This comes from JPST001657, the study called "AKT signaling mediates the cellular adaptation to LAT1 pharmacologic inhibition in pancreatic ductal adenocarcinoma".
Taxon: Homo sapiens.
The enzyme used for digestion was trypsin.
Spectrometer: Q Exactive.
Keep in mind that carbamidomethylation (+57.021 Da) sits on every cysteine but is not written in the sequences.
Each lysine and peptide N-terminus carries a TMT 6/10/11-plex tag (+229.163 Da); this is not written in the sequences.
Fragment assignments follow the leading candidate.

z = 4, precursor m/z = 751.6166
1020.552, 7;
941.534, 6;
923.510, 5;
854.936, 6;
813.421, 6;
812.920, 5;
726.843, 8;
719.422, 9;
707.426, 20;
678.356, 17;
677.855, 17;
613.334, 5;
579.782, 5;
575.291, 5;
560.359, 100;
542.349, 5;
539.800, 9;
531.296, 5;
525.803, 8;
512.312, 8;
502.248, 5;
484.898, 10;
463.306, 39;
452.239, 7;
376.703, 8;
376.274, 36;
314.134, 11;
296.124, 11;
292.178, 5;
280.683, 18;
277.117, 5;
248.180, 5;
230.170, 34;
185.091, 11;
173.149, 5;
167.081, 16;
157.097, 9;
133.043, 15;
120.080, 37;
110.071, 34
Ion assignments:
y1 +K 376.274
y2 +S 463.306
y3 +P 560.359
y3^2 280.683
y4 +F 707.426
y7 +PSE 1020.552
b11^2 726.843
b11^3 484.898
y3-H2O 542.349
b3-H3PO4 512.312
b4-H3PO4^2 292.178
b8-H3PO4 941.534
b9-H3PO4^2 539.800
b9-H2O^2 579.782
b10-H3PO4^2 613.334
b11-H3PO4^2 677.855
b14-H3PO4^2 812.920
int VG 157.097
int PS-H2O 167.081
int PS 185.091
int FE 277.117
int PSE-H2O 296.124
int PSE 314.134
imm(H) 110.071
imm(F) 120.080
imm(C(cam)) 133.043
cleaved tag 230.170
b11-H3PO4^2+i 678.356
b14-H3PO4^2+i 813.421
Plausible peptides:
#1 RGS[Phospho]AVATSHFEVGNTCPSEFPSK (65%)
#2 RGSAVATS[Phospho]HFEVGNTCPSEFPSK (15%)
#3 RGSAVAT[Phospho]SHFEVGNTCPSEFPSK (15%)
These differ only in where the modification sits.
Precursor neutral mass: 3002.437 Da